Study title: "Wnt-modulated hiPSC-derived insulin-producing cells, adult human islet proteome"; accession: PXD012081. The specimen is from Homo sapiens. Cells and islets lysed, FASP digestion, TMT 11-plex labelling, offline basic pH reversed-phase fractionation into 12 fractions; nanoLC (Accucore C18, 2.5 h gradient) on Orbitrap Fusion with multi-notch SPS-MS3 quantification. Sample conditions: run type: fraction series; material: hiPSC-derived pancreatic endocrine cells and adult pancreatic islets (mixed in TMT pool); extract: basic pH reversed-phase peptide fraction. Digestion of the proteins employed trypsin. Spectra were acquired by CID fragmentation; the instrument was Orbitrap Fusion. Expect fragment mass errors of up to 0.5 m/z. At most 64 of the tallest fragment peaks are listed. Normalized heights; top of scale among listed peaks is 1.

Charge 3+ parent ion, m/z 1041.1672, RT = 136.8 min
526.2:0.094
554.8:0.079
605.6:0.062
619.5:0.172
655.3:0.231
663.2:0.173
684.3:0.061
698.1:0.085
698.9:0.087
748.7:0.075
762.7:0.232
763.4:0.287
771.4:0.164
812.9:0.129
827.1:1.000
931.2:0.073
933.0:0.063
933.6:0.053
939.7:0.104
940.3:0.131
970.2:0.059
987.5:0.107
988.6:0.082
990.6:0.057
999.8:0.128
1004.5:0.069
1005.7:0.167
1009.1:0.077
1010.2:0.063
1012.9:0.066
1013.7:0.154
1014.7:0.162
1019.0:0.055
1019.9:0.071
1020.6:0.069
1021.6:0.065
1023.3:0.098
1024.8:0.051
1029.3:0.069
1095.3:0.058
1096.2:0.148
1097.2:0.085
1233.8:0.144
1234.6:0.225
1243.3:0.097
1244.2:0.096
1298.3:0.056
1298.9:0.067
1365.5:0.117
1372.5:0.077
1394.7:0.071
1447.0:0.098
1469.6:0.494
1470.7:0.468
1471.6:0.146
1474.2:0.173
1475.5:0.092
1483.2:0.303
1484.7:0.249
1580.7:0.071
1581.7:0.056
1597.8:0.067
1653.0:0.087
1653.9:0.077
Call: (+229.16)-YTQK(+229.16)EESAEQPEFYYDEFGFR, confident, 99%
Chemical formula: C138[13C]8H203N29[15N]2O45 | Monoisotopic mass: 3120.4758 Da | Error: +1.3 ppm | Intensity explained: 49% | Bonds covered: 13 of 20 | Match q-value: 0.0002 | Protein: Small G protein signaling modulator 3 (SGSM3, Q96HU1) | Organism: Homo sapiens | Order taken from the database: T2-E5, A8-E9, Y15-D16, F18-F20
Peak annotations:
827.1 → b10(2+)
1469.6 → y11
1470.7 → y11 iso1
763.4 → b9(2+)
655.3 → y5
1474.2 → b20(2+)
663.2 → b7(2+)
619.5 → b6(2+)
1013.7 → b13(2+)
940.3 → b12(2+)
1365.5 → y20(2+)
526.2 → y4
1653.0 → b10
554.8 → b5(2+)
1372.5 → y10
1653.9 → b10 iso1
931.2 → b12-H2O(2+)
1580.7 → y12-NH3
1004.5 → b13-H2O(2+)
1298.9 → b17(2+)
1597.8 → y12
1095.3 → b14(2+)
1581.7 → y12-NH3 iso1